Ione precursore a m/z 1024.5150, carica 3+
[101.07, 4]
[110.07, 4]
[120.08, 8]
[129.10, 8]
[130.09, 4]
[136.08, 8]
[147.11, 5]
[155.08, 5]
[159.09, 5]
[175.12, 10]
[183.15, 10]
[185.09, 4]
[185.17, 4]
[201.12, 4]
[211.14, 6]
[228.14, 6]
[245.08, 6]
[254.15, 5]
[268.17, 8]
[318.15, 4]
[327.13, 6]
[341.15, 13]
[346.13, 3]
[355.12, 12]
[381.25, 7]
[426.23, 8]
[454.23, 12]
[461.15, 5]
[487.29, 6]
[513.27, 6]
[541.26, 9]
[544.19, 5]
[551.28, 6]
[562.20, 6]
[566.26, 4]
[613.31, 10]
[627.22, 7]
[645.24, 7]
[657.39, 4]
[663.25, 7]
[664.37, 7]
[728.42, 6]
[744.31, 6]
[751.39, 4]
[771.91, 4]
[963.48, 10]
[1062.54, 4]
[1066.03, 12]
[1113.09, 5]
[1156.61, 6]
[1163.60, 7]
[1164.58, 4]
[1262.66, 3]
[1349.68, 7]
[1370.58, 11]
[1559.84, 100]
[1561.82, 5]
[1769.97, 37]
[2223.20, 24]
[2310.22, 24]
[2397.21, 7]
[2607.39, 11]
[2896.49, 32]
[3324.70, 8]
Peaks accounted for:
175.12	y1+
613.31	y4+
963.48	y7+
1062.54	y8+
1163.60	y9+
1262.66	y10+
1349.68	y11+
1559.84	y13+
1769.97	y15+
2223.20	y19+
2310.22	y20+
562.20	b5+
663.25	b6+
771.91	y13-NH3++
2607.39	y23-H2O+
185.09	b2-H2O+
544.19	b5-H2O+
645.24	b6-H2O+
744.31	b7-H2O+
183.15	int LP-CO
201.12	int TV
211.14	int LP
228.14	int NL
245.08	int DE
341.15	int PEN
346.13	int TDE
454.23	int PENL
461.15	int TDED
551.28	int PENLP
664.37	int PENLPI
101.07	Imm-Q
110.07	Imm-H
120.08	Imm-F
136.08	Imm-Y
Interpretation: TTDEDTVSPENLPIPLSVTVNHVYFQR
Confidence in the match: confident
Chemical formula: C136H211N35O46; Calculated monoisotopic mass: 3070.5247 Da; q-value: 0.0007; Protein match: Association with the SNF1 complex (ASC) domain-containing protein (Tb08.26A17.310, Q57XE4); Species: Trypanosoma brucei

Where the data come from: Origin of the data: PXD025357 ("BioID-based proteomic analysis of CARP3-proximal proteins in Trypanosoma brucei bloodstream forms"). Source organism: Trypanosoma brucei. Recorded for this sample: material: cells; time: bloodstream form. Digest: trypsin. The mass spectrometer used for acquisition was Q Exactive. Where isotope peaks gave a fragment's charge, it was converted to its singly charged m/z.